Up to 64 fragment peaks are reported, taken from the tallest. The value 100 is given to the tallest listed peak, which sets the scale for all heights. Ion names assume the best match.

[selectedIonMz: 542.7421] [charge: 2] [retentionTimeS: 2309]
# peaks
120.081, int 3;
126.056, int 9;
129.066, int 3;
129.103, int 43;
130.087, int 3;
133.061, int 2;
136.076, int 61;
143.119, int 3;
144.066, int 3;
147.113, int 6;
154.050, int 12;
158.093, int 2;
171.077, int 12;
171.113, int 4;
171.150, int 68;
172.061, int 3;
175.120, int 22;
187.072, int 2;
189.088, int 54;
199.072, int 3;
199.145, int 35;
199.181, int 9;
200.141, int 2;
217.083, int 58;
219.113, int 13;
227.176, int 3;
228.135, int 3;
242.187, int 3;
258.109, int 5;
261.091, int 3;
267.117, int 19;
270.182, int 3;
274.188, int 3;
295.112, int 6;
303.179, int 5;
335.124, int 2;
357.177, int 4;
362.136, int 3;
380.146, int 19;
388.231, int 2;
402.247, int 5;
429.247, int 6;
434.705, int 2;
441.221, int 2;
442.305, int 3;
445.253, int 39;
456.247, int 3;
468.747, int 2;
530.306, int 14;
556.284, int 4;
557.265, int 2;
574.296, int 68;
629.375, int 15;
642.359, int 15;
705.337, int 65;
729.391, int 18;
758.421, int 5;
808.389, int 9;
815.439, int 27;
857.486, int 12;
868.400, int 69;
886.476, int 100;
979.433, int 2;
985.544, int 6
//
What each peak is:
* 868.400 = y7
* 574.296 = y5
* 705.337 = y6
* 136.076 = imm(Y)
* 217.083 = b2
* 189.088 = a2
* 445.253 = y4
* 175.120 = y1
* 380.146 = b3
* 267.117 = internal-YM-CO
* 295.112 = internal-YM
* 556.284 = y5-H2O
* 274.188 = y2
* 362.136 = b3-H2O
* 261.091 = internal-ME
* 199.072 = b2-H2O
* 158.093 = y1-NH3
* 979.433 = y8-H2O
* 434.705 = y7++
* 557.265 = y5-NH3
* 187.072 = internal-EG
* 388.231 = y3
ID: SEYMEGNVR
Posterior probability: 99%
Other contenders: none
Modifications: none
Molecular formula: C44H69N13O17S
Theoretical neutral mass: 1083.4655 Da
Precursor error: +3.8 ppm
Explained intensity: 50%
Cleavages seen: 7 of 8
Precursor neutral mass: 1083.470 Da

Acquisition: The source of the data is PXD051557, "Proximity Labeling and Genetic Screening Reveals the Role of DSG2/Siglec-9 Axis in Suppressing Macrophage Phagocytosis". Origin (species): Homo sapiens. Sample details: strain: A375 melanoma cell line; material: cells; extract: streptavidin enrichment of biotinylated proteins. Digested with trypsin. Mass spectrometer: Q Exactive. Fragmentation method: HCD.